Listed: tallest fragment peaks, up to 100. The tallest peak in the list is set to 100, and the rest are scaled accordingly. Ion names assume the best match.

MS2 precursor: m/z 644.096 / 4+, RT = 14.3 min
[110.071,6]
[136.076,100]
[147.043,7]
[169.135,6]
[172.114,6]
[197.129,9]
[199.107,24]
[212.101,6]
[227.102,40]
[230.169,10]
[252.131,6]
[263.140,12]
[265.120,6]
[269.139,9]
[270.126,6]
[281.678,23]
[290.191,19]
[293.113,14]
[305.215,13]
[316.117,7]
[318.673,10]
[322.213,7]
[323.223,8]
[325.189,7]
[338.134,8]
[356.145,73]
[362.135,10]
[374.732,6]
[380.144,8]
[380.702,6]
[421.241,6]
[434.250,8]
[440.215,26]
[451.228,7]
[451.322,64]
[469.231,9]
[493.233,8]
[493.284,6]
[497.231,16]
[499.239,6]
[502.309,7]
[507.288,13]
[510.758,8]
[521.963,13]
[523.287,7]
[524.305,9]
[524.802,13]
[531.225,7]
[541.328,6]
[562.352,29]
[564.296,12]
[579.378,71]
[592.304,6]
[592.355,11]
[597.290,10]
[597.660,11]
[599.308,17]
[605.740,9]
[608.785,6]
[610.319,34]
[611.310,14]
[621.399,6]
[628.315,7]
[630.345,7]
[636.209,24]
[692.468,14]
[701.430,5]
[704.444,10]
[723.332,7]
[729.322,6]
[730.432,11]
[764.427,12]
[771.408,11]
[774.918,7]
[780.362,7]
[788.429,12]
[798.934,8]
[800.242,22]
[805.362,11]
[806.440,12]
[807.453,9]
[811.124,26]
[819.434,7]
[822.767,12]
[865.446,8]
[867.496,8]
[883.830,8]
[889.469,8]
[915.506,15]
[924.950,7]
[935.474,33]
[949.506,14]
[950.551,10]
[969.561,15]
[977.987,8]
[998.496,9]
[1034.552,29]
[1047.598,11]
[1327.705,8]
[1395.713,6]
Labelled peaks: imm(Y) 136.08 | PEE internal 356.15 | y2 579.38 | y1 451.32 | b7 610.32 | b10 935.47 | y2-NH3 562.35 | b11 1034.55 | PGGLD internal 440.22 | y2-NH3²⁺ 281.68 | y2²⁺ 290.19 | y3 692.47 | whole tag 305.22 | b9 806.44 | b9-H2O 788.43 | y6 1047.60 | y5 950.55 | PEELQ internal 597.29 | YES-H2O internal 362.14 | y6²⁺ 524.31 | LPEE internal 469.23 | YES internal 380.14 | PEE-H2O internal 338.13 | b4 325.19 | b7-H2O 592.30 | GPG internal 212.10
First choice: LGPGGLDPVEVYESLPEELQK[+304.2071]
P(correct): 99%
Mods: a TMTpro tag on K21 | Elemental formula: C110[13C]7H186N24[15N]2O38 | From protein: Hsp90 co-chaperone Cdc37 (CDC37, Q16543) | Order not shown by the fragments: L1-G4, G5-D7, P8-V9, Y12-L15

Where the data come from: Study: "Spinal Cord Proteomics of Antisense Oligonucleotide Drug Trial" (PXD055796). organism=Homo sapiens. Recorded for this sample: run type: fraction series; material: spinal cord tissue; extract: high-pH reversed-phase peptide fraction; fraction: 55. Digested with trypsin. MS2 spectra: HCD, acquired on Orbitrap Astral.